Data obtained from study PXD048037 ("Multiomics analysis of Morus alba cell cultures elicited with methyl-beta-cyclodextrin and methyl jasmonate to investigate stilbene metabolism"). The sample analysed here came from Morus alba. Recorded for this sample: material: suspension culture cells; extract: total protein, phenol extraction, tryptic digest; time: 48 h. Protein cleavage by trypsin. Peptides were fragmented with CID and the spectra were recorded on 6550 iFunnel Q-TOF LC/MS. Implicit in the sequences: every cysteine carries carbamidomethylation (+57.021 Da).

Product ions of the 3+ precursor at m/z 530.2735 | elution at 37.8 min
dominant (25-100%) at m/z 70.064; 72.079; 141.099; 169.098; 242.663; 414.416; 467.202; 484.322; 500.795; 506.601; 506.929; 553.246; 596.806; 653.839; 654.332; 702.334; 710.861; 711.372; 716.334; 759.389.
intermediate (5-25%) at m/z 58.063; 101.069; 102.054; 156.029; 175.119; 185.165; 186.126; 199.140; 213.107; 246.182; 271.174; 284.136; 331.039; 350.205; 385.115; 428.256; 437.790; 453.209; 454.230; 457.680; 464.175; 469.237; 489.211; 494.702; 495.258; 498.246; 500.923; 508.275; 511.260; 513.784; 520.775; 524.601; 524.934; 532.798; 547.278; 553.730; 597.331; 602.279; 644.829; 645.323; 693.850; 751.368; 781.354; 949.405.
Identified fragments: 175.119 y1 | 484.322 y4 | 242.663 y4²⁺ | 350.205 y6²⁺ | 454.230 y8²⁺ | 547.278 y10²⁺ | 653.839 y12²⁺ | 710.861 y13²⁺ | 759.389 y14²⁺ | 169.098 b2 | 271.174 y2-NH3 | 495.258 y9-NH3²⁺ | 644.829 y12-H2O²⁺ | 645.323 y12-NH3²⁺ | 702.334 y13-NH3²⁺ | 524.601 parent-NH3³⁺ | 70.064 imm(P) | 72.079 imm(V) | 524.934 parent-NH3³⁺+i
Call: APNNVSVEGSQPVIR with a sodium ion in place of a proton (+21.982 Da) (unlocalised), 90%